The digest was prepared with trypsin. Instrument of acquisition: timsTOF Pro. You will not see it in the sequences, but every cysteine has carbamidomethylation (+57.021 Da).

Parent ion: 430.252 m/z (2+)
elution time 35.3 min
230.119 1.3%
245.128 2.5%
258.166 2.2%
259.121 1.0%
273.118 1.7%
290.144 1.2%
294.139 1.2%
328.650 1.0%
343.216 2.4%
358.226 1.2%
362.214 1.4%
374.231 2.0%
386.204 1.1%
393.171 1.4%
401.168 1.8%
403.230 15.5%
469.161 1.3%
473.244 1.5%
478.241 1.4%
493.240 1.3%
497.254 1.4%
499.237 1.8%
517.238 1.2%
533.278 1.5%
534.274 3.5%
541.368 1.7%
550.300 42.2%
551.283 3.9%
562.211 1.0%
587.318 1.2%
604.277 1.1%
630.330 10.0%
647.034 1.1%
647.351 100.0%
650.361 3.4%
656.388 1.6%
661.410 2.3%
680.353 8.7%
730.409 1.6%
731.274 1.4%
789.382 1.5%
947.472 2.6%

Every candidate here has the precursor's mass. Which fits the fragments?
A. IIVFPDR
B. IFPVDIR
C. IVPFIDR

C, sequence IVPFIDR. The counts of b and y ions that match are 2 for A, 1 for B and 4 for C.

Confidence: 0.90
Identified fragments: 245.128 -> internal PF | 273.118 -> y2-NH3 | 290.144 -> y2 | 386.204 -> y3-NH3 | 403.230 -> y3 | 533.278 -> y4-NH3 | 550.300 -> y4 | 630.330 -> y5-NH3 | 647.351 -> y5